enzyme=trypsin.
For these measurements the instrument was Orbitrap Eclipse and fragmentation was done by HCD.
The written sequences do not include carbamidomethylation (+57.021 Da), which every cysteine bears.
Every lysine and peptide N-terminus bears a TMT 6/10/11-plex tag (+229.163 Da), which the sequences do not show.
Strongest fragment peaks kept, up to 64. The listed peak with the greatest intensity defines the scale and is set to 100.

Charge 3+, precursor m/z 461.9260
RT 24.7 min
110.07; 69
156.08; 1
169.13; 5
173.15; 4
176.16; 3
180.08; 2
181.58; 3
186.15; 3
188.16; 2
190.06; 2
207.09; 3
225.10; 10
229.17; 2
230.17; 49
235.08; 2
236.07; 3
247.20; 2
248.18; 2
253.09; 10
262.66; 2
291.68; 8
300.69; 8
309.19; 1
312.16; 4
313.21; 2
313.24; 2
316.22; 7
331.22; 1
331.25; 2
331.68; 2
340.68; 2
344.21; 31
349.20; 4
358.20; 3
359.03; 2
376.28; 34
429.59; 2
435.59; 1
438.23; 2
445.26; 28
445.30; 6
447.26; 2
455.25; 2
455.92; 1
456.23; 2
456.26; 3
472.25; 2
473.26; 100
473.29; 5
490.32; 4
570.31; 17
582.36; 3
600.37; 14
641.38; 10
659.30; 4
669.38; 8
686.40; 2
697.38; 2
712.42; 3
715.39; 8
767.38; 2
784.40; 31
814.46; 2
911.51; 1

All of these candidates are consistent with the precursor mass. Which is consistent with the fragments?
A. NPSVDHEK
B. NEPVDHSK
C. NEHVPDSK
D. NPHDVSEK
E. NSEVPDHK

B
Matched b and y ions: 3 for A, 13 for B, 5 for C, 3 for D and 2 for E.

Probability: 0.99
Fragment matches: [(110.07, "immonium H"), (207.09, "int. HS-H2O"), (225.10, "int. HS"), (230.17, "intact tag"), (253.09, "int. DH"), (291.68, "y3-H2O(2+)"), (300.69, "y3(2+)"), (312.16, "int. PVD"), (316.22, "a1"), (344.21, "b1"), (349.20, "y4-H2O(2+)"), (358.20, "y4(2+)"), (376.28, "y1"), (445.26, "a2"), (445.30, "y2-H2O"), (447.26, "y6-H2O(2+)"), (455.25, "b2-H2O"), (455.92, "precursor-H2O(3+)"), (456.23, "b2-NH3"), (456.26, "y6(2+)"), (473.26, "b2"), (570.31, "b3"), (582.36, "y3-H2O"), (600.37, "y3"), (641.38, "a4"), (669.38, "b4"), (697.38, "y4-H2O"), (715.39, "y4"), (767.38, "b5-NH3"), (784.40, "b5"), (814.46, "y5"), (911.51, "y6")]